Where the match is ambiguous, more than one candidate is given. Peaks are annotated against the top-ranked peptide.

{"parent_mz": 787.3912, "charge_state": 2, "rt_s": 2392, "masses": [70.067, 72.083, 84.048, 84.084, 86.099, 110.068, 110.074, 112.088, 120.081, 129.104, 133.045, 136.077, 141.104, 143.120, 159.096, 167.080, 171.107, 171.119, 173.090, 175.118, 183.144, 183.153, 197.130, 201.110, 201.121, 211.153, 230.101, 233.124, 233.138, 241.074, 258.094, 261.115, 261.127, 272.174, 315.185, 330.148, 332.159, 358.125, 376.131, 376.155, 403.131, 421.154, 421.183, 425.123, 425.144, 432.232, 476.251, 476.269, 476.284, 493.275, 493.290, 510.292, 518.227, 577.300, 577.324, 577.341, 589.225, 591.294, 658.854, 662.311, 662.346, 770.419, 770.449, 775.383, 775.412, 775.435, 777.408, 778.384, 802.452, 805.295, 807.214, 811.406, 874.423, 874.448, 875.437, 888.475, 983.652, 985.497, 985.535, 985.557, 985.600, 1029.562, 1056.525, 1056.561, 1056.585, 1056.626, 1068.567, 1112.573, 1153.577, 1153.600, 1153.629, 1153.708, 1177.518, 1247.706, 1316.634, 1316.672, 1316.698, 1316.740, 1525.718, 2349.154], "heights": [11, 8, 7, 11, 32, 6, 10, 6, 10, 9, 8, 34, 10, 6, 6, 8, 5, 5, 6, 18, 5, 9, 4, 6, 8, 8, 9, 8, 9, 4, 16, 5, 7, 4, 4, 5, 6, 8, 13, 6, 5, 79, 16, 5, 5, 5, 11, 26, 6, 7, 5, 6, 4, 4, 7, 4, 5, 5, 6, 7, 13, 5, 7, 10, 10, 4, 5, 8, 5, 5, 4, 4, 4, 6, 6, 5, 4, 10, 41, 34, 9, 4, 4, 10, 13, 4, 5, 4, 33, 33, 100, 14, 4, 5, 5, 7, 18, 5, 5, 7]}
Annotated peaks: 1153.629 (y11+), 421.154 (b3+), 136.077 (imm(Y)), 985.557 (y9+), 86.099 (imm(L/I)), 476.269 (y4+), 1316.698 (y12+), 175.118 (y1+), 258.094 (b2+), 1056.585 (y10+), 70.067 (imm(P)), 775.412 (y7+), 778.384 (precursor-H2O++), 72.083 (imm(V)), 133.045 (a1+), 493.275 (y9++), 577.324 (y11++), 332.159 (internal-YPA), 658.854 (y12++), 510.292 (internal-PLLAD), 112.088 (imm(R-NH3)), 591.294 (y5+)
Proposed peptides:
1. C[Carbamidomethyl]PYPAPLLADVMAR, 99%
PTMs: carbamidomethylation on C1
Calculated monoisotopic mass: 1572.7793 Da
Matched intensity: 43%
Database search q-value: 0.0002
Residues the ladder does not order: C1-P2, P6-L7, L8-A9, V11-A13

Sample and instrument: The biological source of the sample is Streptomyces globisporus. Sample details: material: mycelium; setting: rhizosphere isolate of wild medicinal plants; medium: ISP-4 broth; time: 3 days growth; extract: intracellular proteins, tryptic digest. Enzymatic digestion was performed using trypsin. Analysis was carried out on TripleTOF 5600.